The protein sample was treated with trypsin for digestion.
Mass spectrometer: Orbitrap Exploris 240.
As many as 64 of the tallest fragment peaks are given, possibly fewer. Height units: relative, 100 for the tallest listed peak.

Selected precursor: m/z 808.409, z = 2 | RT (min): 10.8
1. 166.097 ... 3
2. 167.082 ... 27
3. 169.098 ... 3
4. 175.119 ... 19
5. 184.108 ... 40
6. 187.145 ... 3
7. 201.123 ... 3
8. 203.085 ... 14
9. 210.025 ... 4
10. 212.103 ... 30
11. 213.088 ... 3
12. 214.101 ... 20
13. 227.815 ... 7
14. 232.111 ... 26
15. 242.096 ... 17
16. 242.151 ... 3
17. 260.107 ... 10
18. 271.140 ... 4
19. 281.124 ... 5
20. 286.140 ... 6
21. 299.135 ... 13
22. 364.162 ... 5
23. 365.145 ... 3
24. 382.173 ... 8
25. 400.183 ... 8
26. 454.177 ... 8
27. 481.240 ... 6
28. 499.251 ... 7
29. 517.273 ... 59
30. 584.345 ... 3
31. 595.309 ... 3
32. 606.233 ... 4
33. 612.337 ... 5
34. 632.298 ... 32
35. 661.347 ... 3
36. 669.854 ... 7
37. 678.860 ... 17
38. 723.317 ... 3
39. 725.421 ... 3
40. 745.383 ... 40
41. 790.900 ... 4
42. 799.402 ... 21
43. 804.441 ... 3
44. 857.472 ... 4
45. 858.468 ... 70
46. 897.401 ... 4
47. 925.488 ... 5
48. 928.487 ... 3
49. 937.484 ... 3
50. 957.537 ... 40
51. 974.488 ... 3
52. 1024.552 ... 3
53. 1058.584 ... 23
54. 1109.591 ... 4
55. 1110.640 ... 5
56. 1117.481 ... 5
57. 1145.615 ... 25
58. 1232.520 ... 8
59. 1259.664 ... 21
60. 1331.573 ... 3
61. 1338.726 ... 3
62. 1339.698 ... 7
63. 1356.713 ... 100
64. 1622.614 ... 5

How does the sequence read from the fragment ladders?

A precursor at m/z 808.409 with charge 2+ means a neutral mass of 1614.803 Da.

Starting from water plus a proton (19.018), the y series reads from the C-terminus:
y1 175.119: +156.101 = R
y? 517.273: +342.154 = a gap (residues unknown)
y? 632.298: +115.025 = D
y? 745.383: +113.085 = L/I
y? 858.468: +113.085 = L/I
y? 957.537: +99.069 = V
y? 1058.584: +101.047 = T
y? 1145.615: +87.031 = S
y? 1259.664: +114.049 = N
y? 1356.713: +97.049 = P
Whole peptide (MH+) minus the last y ion: 259.10 = possibly C + R, or M + Q (order not shown)

From these steps alone: [259.10 Da]PNSTVLLD[342.154 Da]R. Leu and Ile weigh the same, so both are written L.

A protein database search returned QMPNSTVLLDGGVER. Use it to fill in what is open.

- QM: calculated 259.099, observed 259.10
- GGVE: calculated 342.154, observed 342.154
Total: 1614.804 Da calculated, 1614.803 Da from the precursor.

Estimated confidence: confident, 99%
What each peak is: 175.119: y1; 517.273: y5; 632.298: y6; 745.383: y7; 858.468: y8; 957.537: y9; 1058.584: y10; 1145.615: y11; 1259.664: y12; 1356.713: y13; 678.860: y13^2+; 260.107: b2; 669.854: y13-H2O^2+; 242.096: b2-H2O; 454.177: b4-NH3; 232.111: a2; 799.402: p-H2O^2+; 184.108: int(PN-CO); 201.123: int(TV); 212.103: int(PN); 281.124: int(PNS-H2O); 286.140: int(LDG); 299.135: int(PNS); 400.183: int(PNST); 499.251: int(PNSTV); 612.337: int(PNSTVL)